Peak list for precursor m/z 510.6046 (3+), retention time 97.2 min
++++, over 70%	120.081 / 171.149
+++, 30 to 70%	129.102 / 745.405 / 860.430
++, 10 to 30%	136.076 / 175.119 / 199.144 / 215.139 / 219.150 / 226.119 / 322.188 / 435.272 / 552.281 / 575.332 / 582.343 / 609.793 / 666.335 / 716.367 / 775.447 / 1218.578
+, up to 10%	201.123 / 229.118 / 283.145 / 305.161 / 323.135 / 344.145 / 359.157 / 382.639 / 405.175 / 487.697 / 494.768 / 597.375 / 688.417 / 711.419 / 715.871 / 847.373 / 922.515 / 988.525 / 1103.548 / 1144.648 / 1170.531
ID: VVLDDKDYFLFR
Est. probability: 99%
Mods: none
Molecular formula: C73H108N16O20
Monoisotopic mass: 1528.7926 Da
Precursor error: -0.4 ppm
Explained intensity: 70%
Cleavages seen: 11 of 11
Taxon: Homo sapiens
Order not shown by the fragments: none
Marked peaks:
m/z 120.081: Imm-F
m/z 136.076: Imm-Y
m/z 171.149: a2
m/z 175.119: y1
m/z 199.144: b2
m/z 201.123: internal LD-CO
m/z 229.118: internal LD
m/z 305.161: y2-NH3
m/z 322.188: y2
m/z 344.145: internal LDD
m/z 359.157: internal DDK
m/z 435.272: y3
m/z 494.768: y7 2+
m/z 552.281: y8 2+
m/z 582.343: y4
m/z 609.793: y9 2+
m/z 666.335: y10 2+
m/z 715.871: y11 2+
m/z 745.405: y5
m/z 860.430: y6
m/z 988.525: y7
m/z 1103.548: y8
m/z 1218.578: y9

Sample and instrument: Sample origin: Homo sapiens. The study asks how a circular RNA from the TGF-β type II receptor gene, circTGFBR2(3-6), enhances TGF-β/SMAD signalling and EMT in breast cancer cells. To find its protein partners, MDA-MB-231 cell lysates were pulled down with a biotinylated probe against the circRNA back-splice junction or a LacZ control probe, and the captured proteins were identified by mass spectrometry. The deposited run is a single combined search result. Recorded for this sample: strain: MDA-MB-231; material: cell lysate; extract: RNA pull-down with biotinylated antisense probe, on-bead tryptic digest. The protein sample was treated with trypsin for digestion. Instrument and fragmentation method: Orbitrap Exploris 480, HCD.